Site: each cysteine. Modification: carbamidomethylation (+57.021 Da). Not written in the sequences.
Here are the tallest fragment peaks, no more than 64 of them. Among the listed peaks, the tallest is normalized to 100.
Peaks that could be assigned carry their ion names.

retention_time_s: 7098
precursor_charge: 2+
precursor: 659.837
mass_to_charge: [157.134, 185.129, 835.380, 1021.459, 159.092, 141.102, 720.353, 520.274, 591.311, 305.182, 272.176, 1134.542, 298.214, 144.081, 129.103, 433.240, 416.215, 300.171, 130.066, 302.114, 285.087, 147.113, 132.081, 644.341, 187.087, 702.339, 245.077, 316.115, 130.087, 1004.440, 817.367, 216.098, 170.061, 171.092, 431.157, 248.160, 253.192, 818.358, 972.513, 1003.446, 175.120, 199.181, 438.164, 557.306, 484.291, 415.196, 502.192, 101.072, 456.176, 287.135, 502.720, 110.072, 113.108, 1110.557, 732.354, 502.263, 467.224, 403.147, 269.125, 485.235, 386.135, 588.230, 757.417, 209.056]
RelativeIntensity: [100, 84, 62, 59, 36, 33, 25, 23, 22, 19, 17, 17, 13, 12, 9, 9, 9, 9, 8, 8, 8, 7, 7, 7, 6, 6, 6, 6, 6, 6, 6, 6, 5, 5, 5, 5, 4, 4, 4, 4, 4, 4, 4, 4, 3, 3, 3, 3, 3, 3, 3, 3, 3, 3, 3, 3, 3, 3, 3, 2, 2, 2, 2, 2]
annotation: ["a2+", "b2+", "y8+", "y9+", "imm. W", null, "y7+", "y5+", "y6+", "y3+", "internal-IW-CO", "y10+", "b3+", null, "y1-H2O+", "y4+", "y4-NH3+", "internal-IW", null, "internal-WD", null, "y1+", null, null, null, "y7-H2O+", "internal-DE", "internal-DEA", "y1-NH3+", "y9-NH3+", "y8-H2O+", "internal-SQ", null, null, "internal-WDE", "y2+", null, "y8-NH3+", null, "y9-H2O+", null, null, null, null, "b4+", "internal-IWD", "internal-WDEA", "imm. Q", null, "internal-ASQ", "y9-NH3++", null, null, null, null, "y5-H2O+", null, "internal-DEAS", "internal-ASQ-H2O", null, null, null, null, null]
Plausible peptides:
  AIIWDEASQGTK, 99%
Modified residues: none
Elemental formula: C58H91N15O20
Bonds covered: 10 of 11
Precursor neutral mass: 1317.659 Da

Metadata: The sample is from Bordetella bronchiseptica. The sample: material: cells; medium: Stainer-Scholte medium. The digestion used trypsin. Acquired on Q Exactive.